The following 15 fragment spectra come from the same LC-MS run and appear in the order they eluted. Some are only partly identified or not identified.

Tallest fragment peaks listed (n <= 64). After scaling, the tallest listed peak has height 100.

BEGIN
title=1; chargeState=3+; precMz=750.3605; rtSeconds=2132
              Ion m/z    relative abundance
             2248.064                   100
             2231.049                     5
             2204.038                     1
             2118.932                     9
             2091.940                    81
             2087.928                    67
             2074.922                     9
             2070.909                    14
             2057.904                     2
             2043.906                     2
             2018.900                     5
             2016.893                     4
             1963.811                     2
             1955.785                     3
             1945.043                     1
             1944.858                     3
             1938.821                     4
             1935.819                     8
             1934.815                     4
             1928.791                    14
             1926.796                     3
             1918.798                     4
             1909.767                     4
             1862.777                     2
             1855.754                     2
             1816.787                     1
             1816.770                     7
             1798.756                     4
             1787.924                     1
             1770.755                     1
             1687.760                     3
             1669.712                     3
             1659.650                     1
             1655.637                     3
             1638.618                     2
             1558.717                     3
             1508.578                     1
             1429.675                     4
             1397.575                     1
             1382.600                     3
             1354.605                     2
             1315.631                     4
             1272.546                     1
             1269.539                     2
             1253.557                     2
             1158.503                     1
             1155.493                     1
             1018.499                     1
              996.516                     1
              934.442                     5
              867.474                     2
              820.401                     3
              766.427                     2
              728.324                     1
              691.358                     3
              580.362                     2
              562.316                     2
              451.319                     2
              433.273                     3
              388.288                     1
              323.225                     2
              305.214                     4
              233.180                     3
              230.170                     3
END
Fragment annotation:
| m/z | ion |
|---|---|
| 451.319 | y1 +K(tmtpro) |
| 580.362 | y2 +E |
| 766.427 | y4 +GE |
| 867.474 | y5 +T |
| 996.516 | y6 +E |
| 1315.631 | y9 +PAE(na) |
| 1429.675 | y10 +N |
| 1558.717 | y11 +E |
| 1687.760 | y12 +E |
| 1816.787 | y13 +E |
| 433.273 | b1 +(tmtpro)-Q |
| 562.316 | b2 +E |
| 691.358 | b3 +E |
| 820.401 | b4 +E |
| 934.442 | b5 +N |
| 1253.557 | b8 +PAE(na) |
| 1382.600 | b9 +E |
| 1669.712 | b12 +TGE |
| 1798.756 | b13 +E |
| 1354.605 | a9 |
| 1770.755 | a13 |
| 305.214 | intact tag |
Ranking:
#1 (tmtpro)-QEEENPAEETGEEK(tmtpro) + a sodium ion in place of a proton (+21.982 Da) (site open) (40%)

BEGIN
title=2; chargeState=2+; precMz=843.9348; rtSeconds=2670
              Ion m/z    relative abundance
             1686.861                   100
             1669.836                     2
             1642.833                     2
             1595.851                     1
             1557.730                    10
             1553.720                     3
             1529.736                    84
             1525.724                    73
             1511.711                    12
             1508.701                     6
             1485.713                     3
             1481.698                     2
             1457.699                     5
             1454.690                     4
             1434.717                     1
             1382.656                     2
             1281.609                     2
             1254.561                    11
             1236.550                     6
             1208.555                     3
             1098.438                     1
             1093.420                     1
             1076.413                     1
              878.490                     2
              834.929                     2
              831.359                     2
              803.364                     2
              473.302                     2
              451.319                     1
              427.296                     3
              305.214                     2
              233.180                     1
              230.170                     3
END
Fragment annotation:
| m/z | ion |
|---|---|
| 451.319 | y1 +K(tmtpro) |
| 878.490 | y4 +LYE(na) |
| 1281.609 | y7 +NC(cam)E |
| 1236.550 | b7 |
| 1208.555 | a7 |
| 834.929 | p-H2O²⁺ |
| 1686.861 | p |
| 305.214 | intact tag |
Ranking:
#1 (tmtpro)-TNC(cam)ELYEK(tmtpro) + a sodium ion in place of a proton (+21.982 Da) (site open) (40%)

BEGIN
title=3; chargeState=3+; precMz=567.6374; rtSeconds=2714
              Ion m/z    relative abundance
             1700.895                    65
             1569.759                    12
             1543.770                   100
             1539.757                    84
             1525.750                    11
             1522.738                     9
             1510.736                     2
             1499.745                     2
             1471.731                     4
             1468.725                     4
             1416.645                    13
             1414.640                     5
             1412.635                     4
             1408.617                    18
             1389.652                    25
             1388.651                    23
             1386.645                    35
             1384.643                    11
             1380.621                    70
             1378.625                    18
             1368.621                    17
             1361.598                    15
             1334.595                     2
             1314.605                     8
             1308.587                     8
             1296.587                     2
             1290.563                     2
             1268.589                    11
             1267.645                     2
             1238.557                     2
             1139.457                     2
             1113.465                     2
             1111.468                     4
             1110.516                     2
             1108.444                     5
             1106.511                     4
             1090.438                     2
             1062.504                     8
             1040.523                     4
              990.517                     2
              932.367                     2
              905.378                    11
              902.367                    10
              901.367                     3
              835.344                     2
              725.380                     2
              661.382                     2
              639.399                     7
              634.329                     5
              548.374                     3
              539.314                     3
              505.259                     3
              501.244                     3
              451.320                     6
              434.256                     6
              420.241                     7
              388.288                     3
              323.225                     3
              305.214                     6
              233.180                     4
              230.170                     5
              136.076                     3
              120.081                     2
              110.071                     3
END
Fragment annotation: -
Ranking: none found

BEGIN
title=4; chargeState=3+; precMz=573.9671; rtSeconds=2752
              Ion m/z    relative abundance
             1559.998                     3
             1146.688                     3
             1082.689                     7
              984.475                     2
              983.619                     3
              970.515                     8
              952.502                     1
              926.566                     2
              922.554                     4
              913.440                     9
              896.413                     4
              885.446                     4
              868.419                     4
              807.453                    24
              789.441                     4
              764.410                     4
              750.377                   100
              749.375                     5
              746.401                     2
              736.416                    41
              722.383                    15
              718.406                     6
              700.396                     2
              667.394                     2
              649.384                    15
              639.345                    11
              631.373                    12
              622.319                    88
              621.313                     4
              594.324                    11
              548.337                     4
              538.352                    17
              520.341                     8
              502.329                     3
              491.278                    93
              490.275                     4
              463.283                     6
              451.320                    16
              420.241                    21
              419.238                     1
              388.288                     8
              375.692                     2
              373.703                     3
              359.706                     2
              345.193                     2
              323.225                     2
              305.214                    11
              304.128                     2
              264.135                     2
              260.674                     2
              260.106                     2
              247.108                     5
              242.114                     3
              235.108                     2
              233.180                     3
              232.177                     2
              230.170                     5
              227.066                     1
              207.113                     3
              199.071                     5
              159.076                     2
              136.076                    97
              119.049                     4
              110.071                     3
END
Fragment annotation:
| m/z | ion |
|---|---|
| 451.320 | y1 +K(tmtpro) |
| 520.341 | y2 +S(-h2o) |
| 260.674 | y2²⁺ |
| 649.384 | y3 +E |
| 736.416 | y4 +S |
| 807.453 | y5 +A |
| 970.515 | y6 +Y |
| 420.241 | b1 +(tmtpro)-D |
| 491.278 | b2 +A |
| 622.319 | b3 +M |
| 750.377 | b4 +Q |
| 913.440 | b5 +Y |
| 984.475 | b6 +A |
| 502.329 | y2-H2O |
| 631.373 | y3-H2O |
| 718.406 | y4-H2O |
| 359.706 | y4-H2O²⁺ |
| 789.441 | y5-H2O |
| 952.502 | y6-H2O |
| 896.413 | b5-NH3 |
| 463.283 | a2 |
| 594.324 | a3 |
| 722.383 | a4 |
| 885.446 | a5 |
| 159.076 | int. AS |
| 199.071 | int. ES(-h2o) |
| 207.113 | int. YA-CO |
| 235.108 | int. YA |
| 260.106 | int. MQ |
| 136.076 | imm Y |
| 305.214 | intact tag |
Ranking:
#1 (tmtpro)-DAMQYASES(-h2o)K(tmtpro) (45%)
#2 (tmtpro)-DAMQYASE(-h2o)SK(tmtpro) (35%)
#3 (tmtpro)-DAMQYAS(-h2o)ESK(tmtpro) (10%)
Same sequence; the site is what is uncertain.

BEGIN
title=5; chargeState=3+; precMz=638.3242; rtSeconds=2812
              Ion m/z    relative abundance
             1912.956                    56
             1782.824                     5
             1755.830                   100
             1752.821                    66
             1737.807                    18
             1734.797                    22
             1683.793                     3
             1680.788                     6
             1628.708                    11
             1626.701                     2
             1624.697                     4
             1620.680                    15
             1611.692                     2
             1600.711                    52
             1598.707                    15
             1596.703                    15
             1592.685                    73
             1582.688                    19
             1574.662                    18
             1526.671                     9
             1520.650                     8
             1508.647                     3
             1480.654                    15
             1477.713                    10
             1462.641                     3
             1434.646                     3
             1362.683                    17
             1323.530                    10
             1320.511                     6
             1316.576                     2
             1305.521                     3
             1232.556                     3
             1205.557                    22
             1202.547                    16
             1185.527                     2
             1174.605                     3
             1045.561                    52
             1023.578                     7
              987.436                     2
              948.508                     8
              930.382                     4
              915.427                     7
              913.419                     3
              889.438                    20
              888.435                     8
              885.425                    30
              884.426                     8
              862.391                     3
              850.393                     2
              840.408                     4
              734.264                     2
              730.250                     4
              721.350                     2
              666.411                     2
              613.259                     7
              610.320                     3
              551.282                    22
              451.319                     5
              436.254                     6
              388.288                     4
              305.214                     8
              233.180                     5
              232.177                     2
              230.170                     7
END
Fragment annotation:
| m/z | ion |
|---|---|
| 451.319 | y1 +K(tmtpro) |
| 666.411 | y3 +SQ |
| 1023.578 | y6 +PPY |
| 1174.605 | y7 +E(na) |
| 1362.683 | y9 +ST |
| 1477.713 | y10 +D |
| 436.254 | b1 +(tmtpro)-M |
| 551.282 | b2 +D |
| 987.436 | b6 |
| 1462.641 | b10 |
| 721.350 | b4-H2O |
| 1316.576 | b9-H2O |
| 610.320 | a3 |
| 1434.646 | a10 |
| 1912.956 | p |
| 305.214 | intact tag |
Ranking:
#1 (tmtpro)-MDSTEPPYSQK(tmtpro) plus a sodium ion in place of a proton (+21.982 Da), site not determined (40%)

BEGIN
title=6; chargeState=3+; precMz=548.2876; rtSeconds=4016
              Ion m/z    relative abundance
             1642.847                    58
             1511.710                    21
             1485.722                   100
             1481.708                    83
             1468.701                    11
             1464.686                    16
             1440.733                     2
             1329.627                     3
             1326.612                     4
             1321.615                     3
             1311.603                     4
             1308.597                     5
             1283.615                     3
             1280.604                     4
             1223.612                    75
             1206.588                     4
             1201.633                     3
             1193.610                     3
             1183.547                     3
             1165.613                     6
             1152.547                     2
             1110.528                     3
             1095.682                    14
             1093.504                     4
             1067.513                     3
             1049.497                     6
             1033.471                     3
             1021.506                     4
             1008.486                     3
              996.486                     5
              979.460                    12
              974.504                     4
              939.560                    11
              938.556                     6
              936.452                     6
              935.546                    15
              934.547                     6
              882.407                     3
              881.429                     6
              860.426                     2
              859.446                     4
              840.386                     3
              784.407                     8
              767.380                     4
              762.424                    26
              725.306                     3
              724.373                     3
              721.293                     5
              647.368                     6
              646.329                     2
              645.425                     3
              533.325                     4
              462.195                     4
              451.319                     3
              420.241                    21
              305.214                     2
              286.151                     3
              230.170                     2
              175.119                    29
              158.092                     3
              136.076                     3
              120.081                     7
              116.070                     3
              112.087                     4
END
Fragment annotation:
| m/z | ion |
|---|---|
| 175.119 | y1 +R |
| 762.424 | y6 |
| 996.486 | y8 +PD(na) |
| 1110.528 | y9 +N |
| 1223.612 | y10 +L |
| 420.241 | b1 +(tmtpro)-D |
| 533.325 | b2 +L |
| 647.368 | b3 +N |
| 881.429 | b5 +PD(na) |
| 1193.610 | b8 +VNV |
| 158.092 | y1-NH3 |
| 286.151 | y2-NH3 |
| 646.329 | y5-NH3 |
| 882.407 | y7-NH3 |
| 979.460 | y8-NH3 |
| 1093.504 | y9-NH3 |
| 1206.588 | y10-NH3 |
| 1165.613 | a8 |
| 1642.847 | p |
| 462.195 | int. LNPD(na) |
| 112.087 | imm R-NH3 |
| 120.081 | imm F |
| 305.214 | intact tag |
Ranking:
#1 (tmtpro)-DLNPDVNVFQR, carrying a sodium ion in place of a proton (+21.982 Da) at an undetermined site (90%)

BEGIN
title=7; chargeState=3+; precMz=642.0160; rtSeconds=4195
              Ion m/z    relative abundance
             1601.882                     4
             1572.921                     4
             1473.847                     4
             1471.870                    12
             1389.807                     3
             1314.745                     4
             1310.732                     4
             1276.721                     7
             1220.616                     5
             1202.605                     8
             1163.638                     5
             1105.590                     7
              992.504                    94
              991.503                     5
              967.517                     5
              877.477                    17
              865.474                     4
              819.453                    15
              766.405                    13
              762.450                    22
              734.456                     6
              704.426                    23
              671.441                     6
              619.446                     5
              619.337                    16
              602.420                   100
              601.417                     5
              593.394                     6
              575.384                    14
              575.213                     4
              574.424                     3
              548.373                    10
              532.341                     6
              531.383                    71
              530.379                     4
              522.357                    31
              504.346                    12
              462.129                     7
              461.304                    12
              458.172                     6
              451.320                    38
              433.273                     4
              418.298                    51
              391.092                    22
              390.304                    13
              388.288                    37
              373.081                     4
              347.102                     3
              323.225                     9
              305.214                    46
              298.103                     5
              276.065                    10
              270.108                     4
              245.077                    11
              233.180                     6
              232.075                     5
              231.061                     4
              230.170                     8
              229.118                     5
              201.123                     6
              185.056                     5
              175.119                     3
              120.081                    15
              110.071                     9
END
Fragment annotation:
| m/z | ion |
|---|---|
| 451.320 | y1 +K(tmtpro) |
| 522.357 | y2 +A |
| 593.394 | y3 +A |
| 704.426 | y4 +E(-h2o) |
| 819.453 | y5 +D |
| 418.298 | b1 +(tmtpro)-I |
| 531.383 | b2 +L |
| 602.420 | b3 +A |
| 762.450 | b4 +C(cam) |
| 877.477 | b5 +D |
| 992.504 | b6 +D |
| 1105.590 | b7 +L |
| 1220.616 | b8 +D |
| 504.346 | y2-H2O |
| 575.384 | y3-H2O |
| 1202.605 | b8-H2O |
| 390.304 | a1 |
| 574.424 | a3 |
| 734.456 | a4 |
| 201.123 | int. DL-CO |
| 229.118 | int. DL |
| 231.061 | int. DD |
| 232.075 | int. AC(cam) |
| 276.065 | int. C(cam)D |
| 298.103 | int. DE(-h2o)A |
| 347.102 | int. AC(cam)D |
| 391.092 | int. C(cam)DD |
| 462.129 | int. AC(cam)DD |
| 305.214 | intact tag |
Ranking:
#1 (tmtpro)-ILAC(cam)DDLDE(-h2o)AAK(tmtpro) (80%)
#2 (tmtpro)-ILAC(cam)DDLD(-h2o)EAAK(tmtpro) (5%)
Same sequence; the site is what is uncertain.

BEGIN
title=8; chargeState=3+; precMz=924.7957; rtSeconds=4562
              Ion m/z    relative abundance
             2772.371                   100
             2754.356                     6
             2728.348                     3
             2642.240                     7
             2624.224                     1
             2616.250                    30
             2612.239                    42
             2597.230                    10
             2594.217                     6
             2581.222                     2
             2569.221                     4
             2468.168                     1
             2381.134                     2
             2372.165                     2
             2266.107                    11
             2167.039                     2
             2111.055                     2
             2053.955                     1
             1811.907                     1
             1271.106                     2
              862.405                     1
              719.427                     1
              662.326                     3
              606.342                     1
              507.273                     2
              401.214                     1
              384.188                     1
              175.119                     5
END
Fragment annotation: -
Ranking: no reliable match

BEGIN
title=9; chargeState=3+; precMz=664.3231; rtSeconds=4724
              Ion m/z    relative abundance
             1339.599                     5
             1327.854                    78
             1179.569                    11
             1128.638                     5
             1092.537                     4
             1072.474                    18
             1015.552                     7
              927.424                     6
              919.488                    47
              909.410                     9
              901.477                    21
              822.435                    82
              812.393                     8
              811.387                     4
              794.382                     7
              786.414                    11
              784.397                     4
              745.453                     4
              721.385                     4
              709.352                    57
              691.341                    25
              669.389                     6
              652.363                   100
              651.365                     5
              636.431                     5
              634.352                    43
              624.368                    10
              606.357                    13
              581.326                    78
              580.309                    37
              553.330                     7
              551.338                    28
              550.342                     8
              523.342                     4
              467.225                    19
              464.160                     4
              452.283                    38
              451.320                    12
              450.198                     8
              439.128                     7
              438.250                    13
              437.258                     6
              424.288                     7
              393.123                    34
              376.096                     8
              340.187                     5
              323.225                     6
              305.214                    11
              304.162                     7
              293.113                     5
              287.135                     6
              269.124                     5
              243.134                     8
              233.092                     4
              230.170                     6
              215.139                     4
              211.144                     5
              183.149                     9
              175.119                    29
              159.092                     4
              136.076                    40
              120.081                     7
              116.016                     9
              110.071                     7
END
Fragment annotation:
| m/z | ion |
|---|---|
| 175.119 | y1 +R |
| 304.162 | y2 +E |
| 467.225 | y3 +Y |
| 580.309 | y4 +L |
| 709.352 | y5 +E |
| 822.435 | y6 +L |
| 919.488 | y7 +P |
| 1179.569 | y9 +N(-nh3)Y |
| 1339.599 | y10 +C(cam) |
| 452.283 | b1 +(tmtpro)-F |
| 581.326 | b2 +E |
| 652.363 | b3 +A |
| 812.393 | b4 +C(cam) |
| 909.410 | b5 +N(-nh3) |
| 1072.474 | b6 +Y |
| 287.135 | y2-NH3 |
| 450.198 | y3-NH3 |
| 691.341 | y5-H2O |
| 901.477 | y7-H2O |
| 634.352 | b3-H2O |
| 794.382 | b4-H2O |
| 424.288 | a1 |
| 553.330 | a2 |
| 624.368 | a3 |
| 784.397 | a4 |
| 183.149 | int. PL-CO |
| 211.144 | int. PL |
| 215.139 | int. LE-CO |
| 243.134 | int. LE |
| 293.113 | int. YE |
| 340.187 | int. PLE |
| 120.081 | imm F |
| 136.076 | imm Y |
| 305.214 | intact tag |
Ranking:
#1 (tmtpro)-FEAC(cam)N(-nh3)YPLELYER (75%)

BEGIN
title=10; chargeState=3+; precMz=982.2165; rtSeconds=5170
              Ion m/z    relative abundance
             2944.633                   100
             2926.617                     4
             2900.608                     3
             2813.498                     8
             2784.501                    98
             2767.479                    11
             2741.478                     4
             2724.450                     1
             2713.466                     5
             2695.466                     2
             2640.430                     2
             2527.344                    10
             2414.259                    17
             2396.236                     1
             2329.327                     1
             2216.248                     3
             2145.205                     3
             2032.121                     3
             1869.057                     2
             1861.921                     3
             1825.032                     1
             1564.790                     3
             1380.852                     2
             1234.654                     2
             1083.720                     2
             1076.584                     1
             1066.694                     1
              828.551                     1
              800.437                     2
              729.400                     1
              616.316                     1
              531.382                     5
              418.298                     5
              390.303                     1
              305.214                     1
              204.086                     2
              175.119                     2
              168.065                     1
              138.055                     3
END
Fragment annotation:
| m/z | ion |
|---|---|
| 175.119 | y1 +R |
| 616.316 | y7 |
| 729.400 | y8 +L |
| 800.437 | y9 +A |
| 1076.584 | y11 +YL |
| 1234.654 | y13 +GT |
| 1564.790 | y16 +GLC(cam) |
| 1861.921 | y19 +PAE |
| 2414.259 | y24 |
| 2527.344 | y25 +L |
| 418.298 | b1 +(tmtpro)-L |
| 531.382 | b2 +L |
| 828.551 | b5 +PTV |
| 1083.720 | b7 +VR |
| 1380.852 | b10 +PAE |
| 1869.057 | b15 |
| 2032.121 | b16 +Y |
| 2145.205 | b17 +L |
| 2216.248 | b18 +A |
| 2329.327 | b19 +L |
| 2396.236 | y24-H2O |
| 1066.694 | b7-NH3 |
| 390.303 | a1 |
| 2944.633 | p |
| 305.214 | intact tag |
Ranking:
#1 (tmtpro)-LLPTVVRPAEGLC(cam)GTYLALGANGAAR (90%)

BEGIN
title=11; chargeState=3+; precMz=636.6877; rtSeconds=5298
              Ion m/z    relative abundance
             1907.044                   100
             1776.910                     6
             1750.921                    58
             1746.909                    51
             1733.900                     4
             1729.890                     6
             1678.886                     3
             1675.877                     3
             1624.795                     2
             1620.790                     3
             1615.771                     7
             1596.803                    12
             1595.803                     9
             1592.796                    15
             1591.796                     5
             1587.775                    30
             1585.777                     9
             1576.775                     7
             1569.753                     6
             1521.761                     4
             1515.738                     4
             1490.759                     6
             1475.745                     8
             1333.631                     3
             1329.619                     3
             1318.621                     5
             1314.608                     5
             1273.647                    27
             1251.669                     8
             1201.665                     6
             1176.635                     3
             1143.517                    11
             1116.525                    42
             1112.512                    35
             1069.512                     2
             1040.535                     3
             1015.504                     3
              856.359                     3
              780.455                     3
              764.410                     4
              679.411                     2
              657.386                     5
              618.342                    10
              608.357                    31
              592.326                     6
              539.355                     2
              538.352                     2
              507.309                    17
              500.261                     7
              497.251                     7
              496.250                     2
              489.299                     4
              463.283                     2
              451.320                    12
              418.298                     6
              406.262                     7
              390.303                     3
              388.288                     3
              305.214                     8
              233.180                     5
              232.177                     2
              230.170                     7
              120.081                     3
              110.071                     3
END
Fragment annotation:
| m/z | ion |
|---|---|
| 451.320 | y1 +K(tmtpro) |
| 538.352 | y2 +S |
| 1490.759 | y10 |
| 418.298 | b1 +(tmtpro)-I |
| 679.411 | b3 +FN |
| 780.455 | b4 +T |
| 1273.647 | b8 |
| 390.303 | a1 |
| 120.081 | imm F |
| 305.214 | intact tag |
Ranking:
#1 (tmtpro)-IFNTWLGDPSK(tmtpro) and a sodium ion in place of a proton (+21.982 Da), position not fixed by the fragments (40%)

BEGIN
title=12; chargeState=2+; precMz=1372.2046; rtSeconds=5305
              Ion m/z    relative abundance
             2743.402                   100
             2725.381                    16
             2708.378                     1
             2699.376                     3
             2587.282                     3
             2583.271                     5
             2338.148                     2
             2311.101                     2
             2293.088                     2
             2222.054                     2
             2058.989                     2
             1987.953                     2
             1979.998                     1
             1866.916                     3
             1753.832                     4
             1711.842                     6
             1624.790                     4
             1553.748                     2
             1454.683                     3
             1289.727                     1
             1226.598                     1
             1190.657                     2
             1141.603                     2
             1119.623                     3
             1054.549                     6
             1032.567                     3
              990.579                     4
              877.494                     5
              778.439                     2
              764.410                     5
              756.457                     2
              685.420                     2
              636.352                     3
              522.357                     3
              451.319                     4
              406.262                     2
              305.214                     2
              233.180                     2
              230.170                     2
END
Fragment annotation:
| m/z | ion |
|---|---|
| 451.319 | y1 +K(tmtpro) |
| 522.357 | y2 +A |
| 685.420 | y3 +Y |
| 756.457 | y4 +A |
| 1032.567 | y6 +FE |
| 1226.598 | y8 +GD(na) |
| 1454.683 | y10 +NN |
| 1553.748 | y11 +V |
| 1624.790 | y12 +A |
| 1753.832 | y13 +E |
| 1866.916 | y14 +I |
| 1979.998 | y15 +L |
| 2338.148 | y18 +TEQ |
| 406.262 | b1 +(tmtpro)-T |
| 636.352 | b3 +TE |
| 764.410 | b4 +Q |
| 877.494 | b5 +L |
| 990.579 | b6 +I |
| 1119.623 | b7 +E |
| 1190.657 | b8 +A |
| 1289.727 | b9 +V |
| 1711.842 | b13 |
| 1987.953 | b15 +FE |
| 2058.989 | b16 +A |
| 2222.054 | b17 +Y |
| 2293.088 | b18 +A |
| 2743.402 | p |
| 305.214 | intact tag |
Ranking:
#1 (tmtpro)-TTEQLIEAVNNGDFEAYAK(tmtpro) with a sodium ion in place of a proton (+21.982 Da) (unlocalised) (90%)

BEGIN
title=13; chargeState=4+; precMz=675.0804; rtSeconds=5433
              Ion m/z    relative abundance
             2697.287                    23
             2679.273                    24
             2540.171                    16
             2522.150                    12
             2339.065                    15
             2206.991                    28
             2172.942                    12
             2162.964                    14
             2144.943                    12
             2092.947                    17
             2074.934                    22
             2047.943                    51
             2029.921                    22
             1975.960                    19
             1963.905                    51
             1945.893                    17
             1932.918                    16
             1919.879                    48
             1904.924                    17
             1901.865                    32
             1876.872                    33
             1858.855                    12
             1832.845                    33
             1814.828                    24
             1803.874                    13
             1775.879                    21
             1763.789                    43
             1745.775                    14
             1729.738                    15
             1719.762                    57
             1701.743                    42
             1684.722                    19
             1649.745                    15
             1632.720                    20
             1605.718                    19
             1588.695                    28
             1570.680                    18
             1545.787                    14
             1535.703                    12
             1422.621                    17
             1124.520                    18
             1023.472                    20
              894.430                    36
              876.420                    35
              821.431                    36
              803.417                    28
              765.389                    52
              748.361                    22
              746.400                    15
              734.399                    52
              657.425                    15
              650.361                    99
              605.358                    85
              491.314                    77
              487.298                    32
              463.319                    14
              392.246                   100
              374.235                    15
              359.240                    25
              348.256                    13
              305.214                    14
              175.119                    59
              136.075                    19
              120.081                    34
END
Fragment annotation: -
Ranking: no peptide assigned

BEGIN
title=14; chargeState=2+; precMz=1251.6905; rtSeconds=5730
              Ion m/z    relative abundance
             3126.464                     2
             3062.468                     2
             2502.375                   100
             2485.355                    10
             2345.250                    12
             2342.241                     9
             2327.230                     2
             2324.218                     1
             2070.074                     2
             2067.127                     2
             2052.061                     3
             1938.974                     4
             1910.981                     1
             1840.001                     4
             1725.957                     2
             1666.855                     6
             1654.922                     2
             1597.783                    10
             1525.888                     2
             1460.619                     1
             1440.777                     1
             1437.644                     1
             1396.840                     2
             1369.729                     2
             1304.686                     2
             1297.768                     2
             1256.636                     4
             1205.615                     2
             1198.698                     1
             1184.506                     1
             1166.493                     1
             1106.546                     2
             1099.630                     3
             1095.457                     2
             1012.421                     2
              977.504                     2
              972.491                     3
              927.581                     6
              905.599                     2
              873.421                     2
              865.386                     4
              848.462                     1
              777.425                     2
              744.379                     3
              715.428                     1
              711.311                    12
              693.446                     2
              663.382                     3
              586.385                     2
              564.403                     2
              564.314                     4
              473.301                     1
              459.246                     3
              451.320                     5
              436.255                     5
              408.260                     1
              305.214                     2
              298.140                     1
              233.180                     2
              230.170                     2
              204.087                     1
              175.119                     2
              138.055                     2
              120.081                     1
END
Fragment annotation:
| m/z | ion |
|---|---|
| 451.320 | y1 +K(tmtpro) |
| 564.403 | y2 +I |
| 693.446 | y3 +E |
| 905.599 | y5 +LV |
| 1099.630 | y7 +GD(na) |
| 1198.698 | y8 +V |
| 1297.768 | y9 +V |
| 1396.840 | y10 +V |
| 1525.888 | y11 +E |
| 1654.922 | y12 +E |
| 1725.957 | y13 +A |
| 1840.001 | y14 +N |
| 2067.127 | y16 +QV |
| 436.255 | b1 +(tmtpro)-M |
| 564.314 | b2 +Q |
| 663.382 | b3 +V |
| 777.425 | b4 +N |
| 848.462 | b5 +A |
| 977.504 | b6 +E |
| 1106.546 | b7 +E |
| 1205.615 | b8 +V |
| 1304.686 | b9 +V |
| 1597.783 | b12 +VGD(na) |
| 1938.974 | b15 +LVE |
| 2052.061 | b16 +I |
| 408.260 | a1 |
| 1910.981 | a15 |
| 2502.375 | p |
| 305.214 | intact tag |
Ranking:
#1 (tmtpro)-MQVNAEEVVVGDLVEIK(tmtpro) with a sodium ion in place of a proton (+21.982 Da) (unlocalised) (90%)

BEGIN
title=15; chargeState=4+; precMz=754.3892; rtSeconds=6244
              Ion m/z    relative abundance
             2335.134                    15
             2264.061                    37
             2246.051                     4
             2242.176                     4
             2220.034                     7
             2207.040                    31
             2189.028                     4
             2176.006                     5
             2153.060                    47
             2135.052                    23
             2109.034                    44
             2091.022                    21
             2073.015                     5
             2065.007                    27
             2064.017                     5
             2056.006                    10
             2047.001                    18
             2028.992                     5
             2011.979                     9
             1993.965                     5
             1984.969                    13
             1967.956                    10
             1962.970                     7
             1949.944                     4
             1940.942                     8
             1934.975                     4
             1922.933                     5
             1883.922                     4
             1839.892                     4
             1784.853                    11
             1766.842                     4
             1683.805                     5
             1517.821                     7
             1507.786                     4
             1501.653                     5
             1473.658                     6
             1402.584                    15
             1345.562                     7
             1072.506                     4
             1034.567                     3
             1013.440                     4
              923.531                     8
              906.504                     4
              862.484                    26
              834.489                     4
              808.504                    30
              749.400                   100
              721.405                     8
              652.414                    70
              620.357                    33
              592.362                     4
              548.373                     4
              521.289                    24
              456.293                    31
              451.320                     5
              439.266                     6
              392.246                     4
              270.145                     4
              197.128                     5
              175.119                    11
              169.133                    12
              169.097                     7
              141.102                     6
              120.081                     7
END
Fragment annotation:
| m/z | ion |
|---|---|
| 175.119 | y1 +R |
| 456.293 | y4 +PAL |
| 652.414 | y6 +PV |
| 808.504 | y8 +GV |
| 923.531 | y9 +D |
| 1683.805 | y15 |
| 1784.853 | y16 +T |
| 1883.922 | y17 +V |
| 1984.969 | y18 +T |
| 2056.006 | y19 +A |
| 2153.060 | y20 +P |
| 392.246 | b1 +(tmtpro)-S |
| 521.289 | b2 +E |
| 620.357 | b3 +V |
| 749.400 | b4 +E |
| 862.484 | b5 +I |
| 1962.970 | b15 |
| 2207.040 | b17 +ED |
| 2264.061 | b18 +G |
| 439.266 | y4-NH3 |
| 906.504 | y9-NH3 |
| 1034.567 | y10-H2O |
| 1766.842 | y16-H2O |
| 1967.956 | y18-NH3 |
| 2135.052 | y20-H2O |
| 2189.028 | b17-H2O |
| 2246.051 | b18-H2O |
| 592.362 | a3 |
| 721.405 | a4 |
| 834.489 | a5 |
| 1934.975 | a15 |
| 141.102 | int. PA-CO |
| 169.097 | int. PA |
| 169.133 | int. VP-CO |
| 197.128 | int. VP |
| 270.145 | int. PAT |
| 120.081 | imm F |
Ranking:
#1 (tmtpro)-SEVEIPATVTAFVFEEDGVPVPALR plus a calcium ion in place of two protons (+37.947 Da), site not determined (90%)

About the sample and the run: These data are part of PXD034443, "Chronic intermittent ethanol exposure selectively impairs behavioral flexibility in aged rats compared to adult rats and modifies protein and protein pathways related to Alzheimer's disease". The biological source of the sample is Rattus norvegicus. Recorded for this sample: material: hippocampus; time: aged (70 weeks old at start); tmt mix: ethanol gavage and water gavage rats; fraction: 21. Proteins were subjected to digestion with trypsin. Spectra from Q Exactive HF.